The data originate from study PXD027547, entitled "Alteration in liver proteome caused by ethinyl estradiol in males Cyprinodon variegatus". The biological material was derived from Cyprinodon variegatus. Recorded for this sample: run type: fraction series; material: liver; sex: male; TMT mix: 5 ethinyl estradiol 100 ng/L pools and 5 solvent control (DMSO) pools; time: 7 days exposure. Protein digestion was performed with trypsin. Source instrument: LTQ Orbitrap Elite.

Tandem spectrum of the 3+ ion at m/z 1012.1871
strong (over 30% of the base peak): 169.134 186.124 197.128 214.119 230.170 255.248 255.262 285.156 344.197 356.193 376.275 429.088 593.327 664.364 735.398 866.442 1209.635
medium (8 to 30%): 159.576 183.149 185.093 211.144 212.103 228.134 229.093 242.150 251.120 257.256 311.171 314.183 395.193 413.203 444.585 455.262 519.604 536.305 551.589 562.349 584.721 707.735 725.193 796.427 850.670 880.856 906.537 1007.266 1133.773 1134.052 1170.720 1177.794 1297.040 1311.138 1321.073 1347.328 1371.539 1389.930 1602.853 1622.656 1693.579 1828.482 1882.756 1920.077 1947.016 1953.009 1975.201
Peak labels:
y1 +K[TMT6plex]: 376.275
y2 +C[Carbamidomethyl]: 536.305
y3 +G: 593.327
y4 +A: 664.364
y5 +A: 735.398
y6 +M: 866.442
y9 +PVF: 1209.635
b2 +NV: 214.119
b3 +A: 285.156
b4 +A: 356.193
b5 +V: 455.262
b9: 796.427
a2: 186.124
PV-28 internal: 169.134
PI-28 internal: 183.149
SP internal: 185.093
PV internal: 197.128
PI internal: 211.144
NP internal: 212.103
NI internal: 228.134
GGN internal: 229.093
VAA internal: 242.150
NPV internal: 311.171
PVF internal: 344.197
PISD internal: 413.203
cleaved tag: 230.170
Peptide call: NVAAVGGNIMTASPISDLNPVFMAAGC[Carbamidomethyl]K[TMT6plex]
How sure: fairly high
PTMs: carbamidomethylation on C27 and a TMT 6/10/11-plex tag on K28
Formula: C128[13C]4H217N34[15N]O40S3
Calculated monoisotopic mass: 3033.5289 Da
Share of listed intensity explained: 62%
Backbone bonds with an ion: 12 of 27
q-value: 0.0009
Species: Cyprinodon variegatus
Measured neutral mass: 3033.539 Da
Order not fixed by the main ion series: N1-V2, G6-I9, M10-N19, P20-F22